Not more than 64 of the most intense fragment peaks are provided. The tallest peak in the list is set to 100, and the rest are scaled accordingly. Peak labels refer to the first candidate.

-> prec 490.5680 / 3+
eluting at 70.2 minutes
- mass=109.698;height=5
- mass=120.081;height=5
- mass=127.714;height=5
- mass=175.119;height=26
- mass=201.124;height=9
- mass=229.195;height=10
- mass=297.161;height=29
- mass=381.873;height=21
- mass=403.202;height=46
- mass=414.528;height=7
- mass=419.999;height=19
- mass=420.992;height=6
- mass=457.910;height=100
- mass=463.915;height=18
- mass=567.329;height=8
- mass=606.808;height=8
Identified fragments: 175.119 y1 +R, 297.161 y4²⁺ +RFD, 403.202 y6²⁺ +PD, 414.528 y9³⁺ +IRS[+79.9663], 567.329 b5-H3PO4, 201.124 a2, 457.910 precursor-H3PO4³⁺, 120.081 immonium F
Rank 1: VEIRS[+79.9663]PDRFDR, probability 0.90
Elemental formula: C59H97N20O22P; Theoretical neutral mass: 1468.6824 Da; Precursor error: -0.2 ppm; Matched intensity: 71%; Bond coverage: 4 of 10; Protein match: Serine/threonine-protein kinase spk-1 (spk-1, Q03563); Position in protein: 679-689; Protein's organism: Caenorhabditis elegans; Residues whose order the peaks leave open: V1-E2, I3-S5, P6-D7, R8-D10

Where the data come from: Material from Caenorhabditis elegans was analysed. Conditions of this sample: material: whole animals, neuronal proteins labelled by TurboID; genotype: pan-neuronal pkc-1(A160E) gain of function; pan-neuronal TurboID; time: young adult; extract: streptavidin-enriched proteins, phosphopeptides. Proteins were proteolysed with trypsin. Instrument: Q Exactive HF (fragmentation by HCD).